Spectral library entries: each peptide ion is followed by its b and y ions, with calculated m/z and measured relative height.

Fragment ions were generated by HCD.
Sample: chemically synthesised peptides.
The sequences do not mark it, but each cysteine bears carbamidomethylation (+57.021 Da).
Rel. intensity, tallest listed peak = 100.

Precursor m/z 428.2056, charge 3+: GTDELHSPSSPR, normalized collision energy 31
136.589   1 "y2 2+"
159.076   21 "b2"
175.119   7 "y1"
272.148   7 "y5 2+"
272.172   11 "y2"
274.103   1 "b3"
315.664   2 "y6 2+"
327.148   1 "b6 2+"
359.204   9 "y3"
384.193   38 "y7 2+"
403.146   1 "b4"
440.735   12 "y8 2+"
446.236   17 "y4"
505.257   8 "y9 2+"
543.289   100 "y5"
562.770   42 "y10 2+"
613.294   3 "y11 2+"
630.321   91 "y6"
767.379   27 "y7"
880.464   4 "y8"

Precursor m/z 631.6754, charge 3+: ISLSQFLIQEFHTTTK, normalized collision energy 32
147.113   14 "y1"
201.123   100 "b2"
248.160   12 "y2"
314.207   4 "b3"
349.208   15 "y3"
401.239   8 "b4"
450.256   32 "y4"
496.246   8 "y8 2+"
552.788   21 "y9 2+"
587.315   31 "y5"
609.330   12 "y10 2+"
676.366   8 "b6"
682.864   33 "y11 2+"
734.383   36 "y6"
746.893   14 "y12 2+"
789.451   8 "b7"
790.409   37 "y13 2+"
846.951   17 "y14 2+"
863.426   46 "y7"
890.467   24 "y15 2+"
991.484   94 "y8"
1104.568   87 "y9"
1217.652   49 "y10"
1364.721   37 "y11"

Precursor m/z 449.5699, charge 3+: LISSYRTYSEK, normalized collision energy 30
147.113   18 "y1"
227.175   7 "b2"
276.155   3 "y2"
363.187   4 "y3"
473.735   2 "y7 2+"
517.251   6 "y8 2+"
526.251   1 "y4"
560.767   100 "y9 2+"
617.309   24 "y10 2+"
627.298   2 "y5"
783.400   1 "y6"
1033.495   2 "y8"
1120.527   3 "y9"

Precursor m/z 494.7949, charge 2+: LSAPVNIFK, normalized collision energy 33
147.113   14 "y1"
201.123   22 "b2"
294.181   17 "y2"
359.218   58 "y6 2+"
407.265   6 "y3"
521.308   27 "y4"
582.325   8 "b6"
620.377   20 "y5"
717.429   100 "y6"
788.466   47 "y7"
875.499   62 "y8"

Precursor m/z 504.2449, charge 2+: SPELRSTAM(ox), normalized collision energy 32
166.053   100 "y1"
185.092   40 "b2"
237.090   26 "y2"
292.164   1 "b5 2+"
314.135   22 "b3"
338.138   2 "y3"
386.203   2 "b7 2+"
412.203   1 "y7 2+"
421.722   3 "b8 2+"
425.170   3 "y4"
427.219   2 "b4"
460.729   96 "y8 2+"
581.271   32 "y5"
583.320   10 "b5"
670.352   4 "b6"
694.355   59 "y6"
771.400   17 "b7"
823.398   85 "y7"
842.437   33 "b8"
920.451   9 "y8"

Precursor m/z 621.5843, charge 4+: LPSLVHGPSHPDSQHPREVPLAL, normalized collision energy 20
132.102   31 "y1"
203.139   23 "y2"
211.144   2 "b2"
413.276   2 "y4"
510.329   1 "b5"
513.280   1 "b10 2+"
530.599   1 "b15 3+"
612.983   1 "y17 3+"
619.320   1 "b12 2+"
623.849   1 "y11 2+"
647.388   1 "b6"
657.998   1 "b18 3+"
658.670   1 "y18 3+"
691.020   19 "b19 3+"
691.692   13 "y19 3+"
723.371   6 "b20 3+"
726.865   1 "b14 2+"
729.889   2 "y13 2+"
758.398   5 "y21 3+"
761.066   83 "b21 3+"
784.745   100 "b22 3+"
790.749   6 "y22 3+"
795.395   1 "b15 2+"
894.541   1 "y8"
921.972   1 "b17 2+"
1025.553   1 "b10"
1036.027   1 "b19 2+"
1037.035   1 "y19 2+"

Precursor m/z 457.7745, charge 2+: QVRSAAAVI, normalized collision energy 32
132.102   24 "y1"
228.134   1 "b2"
231.170   8 "y2"
271.656   1 "b5 2+"
307.174   4 "b6 2+"
342.693   2 "b7 2+"
384.235   1 "b3"
392.227   1 "b8 2+"
471.267   1 "b4"
542.305   3 "b5"
613.342   20 "b6"
684.379   100 "b7"
687.415   1 "y7"
783.447   26 "b8"
786.483   1 "y8"